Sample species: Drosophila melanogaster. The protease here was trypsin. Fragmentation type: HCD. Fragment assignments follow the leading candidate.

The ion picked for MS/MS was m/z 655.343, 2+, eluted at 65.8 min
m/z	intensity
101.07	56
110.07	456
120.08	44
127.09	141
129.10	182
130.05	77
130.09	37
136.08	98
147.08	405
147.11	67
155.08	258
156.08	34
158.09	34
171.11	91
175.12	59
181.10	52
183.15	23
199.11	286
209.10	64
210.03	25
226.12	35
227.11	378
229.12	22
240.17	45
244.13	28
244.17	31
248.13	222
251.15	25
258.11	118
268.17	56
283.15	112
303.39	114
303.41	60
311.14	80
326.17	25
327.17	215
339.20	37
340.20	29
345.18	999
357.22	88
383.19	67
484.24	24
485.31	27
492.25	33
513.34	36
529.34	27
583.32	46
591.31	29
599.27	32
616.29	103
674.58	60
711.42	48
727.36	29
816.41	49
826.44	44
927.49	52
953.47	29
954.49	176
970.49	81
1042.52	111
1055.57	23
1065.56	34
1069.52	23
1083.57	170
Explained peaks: {"227.11": "y2", "340.20": "y3", "583.32": "y6", "711.42": "y7", "826.44": "y8", "927.49": "y9", "1042.52": "y10", "155.08": "b2", "268.17": "b3", "383.19": "b4", "484.24": "b5", "599.27": "b6", "727.36": "b7", "970.49": "b10", "1083.57": "b11", "209.10": "y2-H2O", "953.47": "b10-NH3", "1065.56": "b11-H2O", "127.09": "a2", "240.17": "a3", "226.12": "int(TAA-H2O)", "244.13": "int(TAA)", "326.17": "int(PID)", "327.17": "int(TDK-H2O)", "345.18": "int(TDK)", "357.22": "int(TAAI)", "110.07": "H immonium"}
Rank 1: GPIDTDKTAAIHA 99%
Modified residues: none
Calculated mass: 1308.6674 Da
Matched intensity: 55%
Cleavages seen: 8 of 12
From protein: ATP synthase subunit beta, mitochondrial (ATPsynbeta, Q05825)
Residues: 133-145
Protein's organism: Drosophila melanogaster
Measured neutral mass: 1308.671 Da
Specificity: one end was not made by the enzyme